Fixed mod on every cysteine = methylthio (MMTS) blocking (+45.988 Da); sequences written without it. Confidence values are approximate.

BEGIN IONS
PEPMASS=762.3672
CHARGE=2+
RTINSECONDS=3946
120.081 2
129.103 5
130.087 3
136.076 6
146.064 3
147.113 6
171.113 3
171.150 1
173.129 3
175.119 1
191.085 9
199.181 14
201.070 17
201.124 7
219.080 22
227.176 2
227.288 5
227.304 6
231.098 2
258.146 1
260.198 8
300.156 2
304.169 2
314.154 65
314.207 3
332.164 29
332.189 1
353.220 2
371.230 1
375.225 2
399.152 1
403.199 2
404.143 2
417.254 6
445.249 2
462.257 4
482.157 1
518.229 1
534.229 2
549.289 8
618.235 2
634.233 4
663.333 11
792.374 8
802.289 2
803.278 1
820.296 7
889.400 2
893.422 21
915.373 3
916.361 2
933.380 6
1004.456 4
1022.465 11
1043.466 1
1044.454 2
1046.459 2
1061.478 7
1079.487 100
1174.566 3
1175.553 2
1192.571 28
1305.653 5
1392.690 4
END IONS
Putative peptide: MSLIGETENSSDIK
Estimated confidence: 99%
Error: +0.9 ppm | Intensity explained: 86% | Backbone bonds with an ion: 13 of 13 | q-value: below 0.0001 | Observed mass: 1522.720 Da
Ions assigned:
- y1-H2O, 129.103
- y1-NH3, 130.087
- y1, 147.113
- internal IG, 171.113
- internal SL-CO, 173.129
- a2, 191.085
- internal LI-CO, 199.181
- b2-H2O, 201.070
- internal SL, 201.124
- b2, 219.080
- internal LI, 227.176
- internal ET, 231.098
- y2, 260.198
- internal IGE, 300.156
- a3, 304.169
- b3-H2O, 314.154
- internal SLI, 314.207
- b3, 332.164
- internal SLIG, 371.230
- y3, 375.225
- internal NSSD, 404.143
- a4, 417.254
- b4, 445.249
- y4, 462.257
- y5, 549.289
- y6, 663.333
- y7, 792.374
- y8, 893.422
- y9-H2O, 1004.456
- y9, 1022.465
- y10-H2O, 1061.478
- y10, 1079.487
- y11-H2O, 1174.566
- y11-NH3, 1175.553
- y11, 1192.571
- y12, 1305.653
- y13, 1392.690

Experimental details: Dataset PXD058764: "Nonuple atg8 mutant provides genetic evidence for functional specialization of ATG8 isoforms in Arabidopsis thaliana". Source organism: Arabidopsis thaliana. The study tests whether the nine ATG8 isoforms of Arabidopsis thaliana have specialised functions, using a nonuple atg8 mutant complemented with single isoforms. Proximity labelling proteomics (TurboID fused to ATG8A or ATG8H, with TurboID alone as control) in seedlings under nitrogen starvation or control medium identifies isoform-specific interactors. Conditions of this sample: strain: Col-0; material: seedlings, 7-day-old; extract: streptavidin pull-down of biotinylated proteins, on-bead trypsin digest. Proteins were subjected to digestion with trypsin. Instrument and fragmentation method: Orbitrap Exploris 480, HCD.